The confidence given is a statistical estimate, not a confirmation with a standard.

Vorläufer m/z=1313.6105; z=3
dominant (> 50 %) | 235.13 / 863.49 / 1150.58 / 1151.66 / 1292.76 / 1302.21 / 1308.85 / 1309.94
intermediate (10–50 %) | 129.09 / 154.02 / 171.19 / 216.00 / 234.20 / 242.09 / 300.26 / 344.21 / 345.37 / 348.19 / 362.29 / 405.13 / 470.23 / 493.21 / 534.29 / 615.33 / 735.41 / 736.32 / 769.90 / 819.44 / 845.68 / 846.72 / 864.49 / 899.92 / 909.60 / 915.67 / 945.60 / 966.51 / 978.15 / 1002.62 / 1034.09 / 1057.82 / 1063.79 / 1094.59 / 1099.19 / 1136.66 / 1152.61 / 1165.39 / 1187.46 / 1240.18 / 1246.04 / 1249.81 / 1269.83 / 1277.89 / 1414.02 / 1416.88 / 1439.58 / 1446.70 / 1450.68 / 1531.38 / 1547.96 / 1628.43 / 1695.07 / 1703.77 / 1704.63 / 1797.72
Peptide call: SM[+15.9949]IGEPTNFVHTAHVGSGDLFSGMNSVSSIQNQMQSK (very high, 99%)
Molecular formula: C165H260N48O58S3; Theoretical neutral mass: 3937.8033 Da; Precursor mass error: +1.6 ppm; Share of listed intensity explained: 43%; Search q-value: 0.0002; From protein: CDC42 small effector protein 2 (CDC42SE2, Q9NRR3); Position in protein: 27-63; Precursor neutral mass: 3937.810 Da
What each peak is:
  129.09 y1-H2O
  234.20 y2
  235.13 b2
  344.21 y3-H2O
  348.19 b3
  362.29 y3
  405.13 b4
  493.21 y4
  534.29 b5
  615.33 b11²⁺
  735.41 y6
  769.90 b14²⁺
  819.44 b15²⁺
  846.72 y24³⁺
  863.49 y7
  864.49 y7 13C
  1034.09 b20²⁺
  1150.58 y10
  1249.81 y11
  1269.83 y24²⁺
  1302.21 b25²⁺
  1450.68 y13
  1703.77 y32²⁺

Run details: The sample comes from Homo sapiens. Protease: trypsin. Mass spectrometer: Orbitrap Fusion. Fragmentation method: HCD. MS2 resolution: low (0.5 m/z tolerance).